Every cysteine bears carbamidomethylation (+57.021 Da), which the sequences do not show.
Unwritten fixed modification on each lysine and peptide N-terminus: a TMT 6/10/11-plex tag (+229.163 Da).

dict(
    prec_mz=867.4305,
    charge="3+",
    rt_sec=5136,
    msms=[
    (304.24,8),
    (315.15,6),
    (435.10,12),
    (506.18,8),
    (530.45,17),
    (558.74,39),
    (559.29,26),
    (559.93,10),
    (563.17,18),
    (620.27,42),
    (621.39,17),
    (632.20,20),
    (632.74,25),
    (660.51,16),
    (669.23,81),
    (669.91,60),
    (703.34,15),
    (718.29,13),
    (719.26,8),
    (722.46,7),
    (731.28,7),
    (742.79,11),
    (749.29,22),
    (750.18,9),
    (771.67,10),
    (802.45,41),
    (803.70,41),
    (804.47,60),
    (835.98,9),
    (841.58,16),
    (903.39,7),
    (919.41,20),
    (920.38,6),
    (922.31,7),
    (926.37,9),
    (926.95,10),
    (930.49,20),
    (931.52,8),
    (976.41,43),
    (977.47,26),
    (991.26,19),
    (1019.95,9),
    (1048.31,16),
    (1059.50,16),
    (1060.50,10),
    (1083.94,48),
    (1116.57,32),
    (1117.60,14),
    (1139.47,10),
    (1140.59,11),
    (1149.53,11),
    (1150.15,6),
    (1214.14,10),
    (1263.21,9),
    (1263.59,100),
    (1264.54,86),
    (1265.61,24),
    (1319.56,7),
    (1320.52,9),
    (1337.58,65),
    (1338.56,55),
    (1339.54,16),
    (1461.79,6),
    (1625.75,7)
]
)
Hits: {"TLCVVQEGFPTYGGLEGGAMER": 0.99}
Elemental formula: C110[13C]4H179N28[15N]O36S2
Monoisotopic mass: 2599.2613 Da
Precursor error: +3.2 ppm
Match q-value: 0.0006
Protein match: Tryptophanase (tnaA, Q8XB34)
Location: 296-317
Taxon: Escherichia coli
Precursor neutral mass: 2599.270 Da
Identified fragments: 304.24 y2, 435.10 y3, 506.18 y4, 563.17 y5, 620.27 y6, 749.29 y7, 919.41 y9, 976.41 y10, 1139.47 y11, 1337.58 y13, 669.23 y13++, 742.79 y14++, 771.67 y15++, 835.98 y16++, 703.34 b4, 802.45 b5, 930.49 b6, 1059.50 b7, 530.45 b7++, 1116.57 b8, 558.74 b8++, 1263.59 b9, 1461.79 b11, 841.58 b13++, 926.95 b15++, 991.26 b16++, 1019.95 b17++, 1048.31 b18++, 1083.94 b19++, 1149.53 b20++, 1319.56 y13-H2O, 1320.52 y13-NH3, 660.51 y13-H2O++, 722.46 b11-H2O++, 621.39 y6 isotope, 750.18 y7 isotope, 920.38 y9 isotope, 931.52 b6 isotope, 977.47 y10 isotope, 1060.50 b7 isotope, 1117.60 b8 isotope, 1264.54 b9 isotope, 1338.56 y13 isotope

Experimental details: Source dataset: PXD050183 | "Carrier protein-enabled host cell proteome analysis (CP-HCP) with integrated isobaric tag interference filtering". The biological material was derived from Escherichia coli. Sample details: strain: DH5-alpha; material: cell lysate digest; medium: LB broth. Enzyme: trypsin. Fragment spectra were generated by CID and measured on Orbitrap Fusion. Fragments were measured at unit resolution, so match them within 0.5 m/z.